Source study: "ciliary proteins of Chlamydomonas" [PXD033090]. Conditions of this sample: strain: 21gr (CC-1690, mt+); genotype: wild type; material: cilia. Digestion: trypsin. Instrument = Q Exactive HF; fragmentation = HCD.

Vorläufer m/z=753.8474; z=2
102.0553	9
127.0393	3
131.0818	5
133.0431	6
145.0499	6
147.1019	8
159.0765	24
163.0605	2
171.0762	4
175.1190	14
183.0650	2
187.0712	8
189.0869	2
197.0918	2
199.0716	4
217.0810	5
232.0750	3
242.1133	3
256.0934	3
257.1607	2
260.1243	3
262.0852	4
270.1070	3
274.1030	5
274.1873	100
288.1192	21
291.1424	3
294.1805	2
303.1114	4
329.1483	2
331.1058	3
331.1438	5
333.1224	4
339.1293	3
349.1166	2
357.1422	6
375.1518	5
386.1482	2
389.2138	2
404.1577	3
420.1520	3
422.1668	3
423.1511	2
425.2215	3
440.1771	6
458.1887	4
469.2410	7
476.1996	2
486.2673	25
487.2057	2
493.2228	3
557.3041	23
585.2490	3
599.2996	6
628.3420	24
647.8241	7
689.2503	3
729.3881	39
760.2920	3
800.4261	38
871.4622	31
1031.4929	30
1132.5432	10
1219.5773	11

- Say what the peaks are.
  y(1) +R	175.1190
y(2) +V	274.1873
y(3) +D	389.2138
y(4) +P	486.2673
y(5) +A	557.3041
y(6) +A	628.3420
y(7) +T	729.3881
y(8) +A	800.4261
y(9) +A	871.4622
y(10) +C[Carbamidomethyl]	1031.4929
y(11) +T	1132.5432
y(12) +S	1219.5773
b(2) +TG	159.0765
b(3) +E	288.1192
b(4) +S	375.1518
b(5) +T	476.1996
y(2)-NH3	257.1607
y(4)-NH3	469.2410
b(3)-H2O	270.1070
b(4)-H2O	357.1422
b(5)-H2O	458.1887
b(7)-H2O	689.2503
b(8)-H2O	760.2920
a(2)	131.0818
a(3)	260.1243
internal-ST-H2O	171.0762
internal-GE	187.0712
internal-ST	189.0869
internal-ES-H2O	199.0716
internal-ES	217.0810
internal-C[Carbamidomethyl]A	232.0750
internal-GES-H2O	256.0934
internal-TC[Carbamidomethyl]	262.0852
internal-GES	274.1030
internal-C[Carbamidomethyl]AA	303.1114
internal-STC[Carbamidomethyl]-H2O	331.1058
internal-TC[Carbamidomethyl]A	333.1224
internal-STC[Carbamidomethyl]	349.1166
internal-TC[Carbamidomethyl]AA	404.1577
internal-STC[Carbamidomethyl]A	420.1520
imm. E	102.0553
imm. C(cam)	133.0431

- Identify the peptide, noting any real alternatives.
  TGESTC[Carbamidomethyl]AATAAPDVR
Match probability: 0.99

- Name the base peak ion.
  What appears at m/z 274.1873 is y(2), namely the last 2 residues (VR), charge 1+.

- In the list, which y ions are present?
  y1, y2, y3, y4, y5, y6, y7, y8, y9, y10, y11 and y12.